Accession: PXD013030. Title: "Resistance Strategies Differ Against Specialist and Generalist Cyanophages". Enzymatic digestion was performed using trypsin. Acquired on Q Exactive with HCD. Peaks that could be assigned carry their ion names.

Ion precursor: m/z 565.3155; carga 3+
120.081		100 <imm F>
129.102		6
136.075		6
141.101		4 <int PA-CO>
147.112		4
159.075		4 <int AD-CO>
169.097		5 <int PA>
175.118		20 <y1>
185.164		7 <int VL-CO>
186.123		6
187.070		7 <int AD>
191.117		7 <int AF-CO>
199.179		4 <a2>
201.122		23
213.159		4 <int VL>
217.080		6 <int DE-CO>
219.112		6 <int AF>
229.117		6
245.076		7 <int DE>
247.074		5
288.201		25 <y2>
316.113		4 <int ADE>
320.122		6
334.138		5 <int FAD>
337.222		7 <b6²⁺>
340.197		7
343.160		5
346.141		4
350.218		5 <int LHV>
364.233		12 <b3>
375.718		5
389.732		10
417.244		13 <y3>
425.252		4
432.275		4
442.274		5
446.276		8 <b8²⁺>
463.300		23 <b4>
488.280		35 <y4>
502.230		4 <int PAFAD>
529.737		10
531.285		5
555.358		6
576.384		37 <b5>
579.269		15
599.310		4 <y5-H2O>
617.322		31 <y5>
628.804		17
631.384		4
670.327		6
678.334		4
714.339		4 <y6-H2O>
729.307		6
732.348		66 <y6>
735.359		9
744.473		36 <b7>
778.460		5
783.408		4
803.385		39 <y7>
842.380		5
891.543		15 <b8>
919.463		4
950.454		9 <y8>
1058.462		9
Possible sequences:
1) LLHVLPAFADEAELR	firm
Mods: none
Precursor mass error: +2.8 ppm
Intensity explained: 73%
Backbone bonds with an ion: 12 of 14
Measured neutral mass: 1692.925 Da
Specificity: one end was not made by the enzyme
Residues whose order the peaks leave open: L1-H3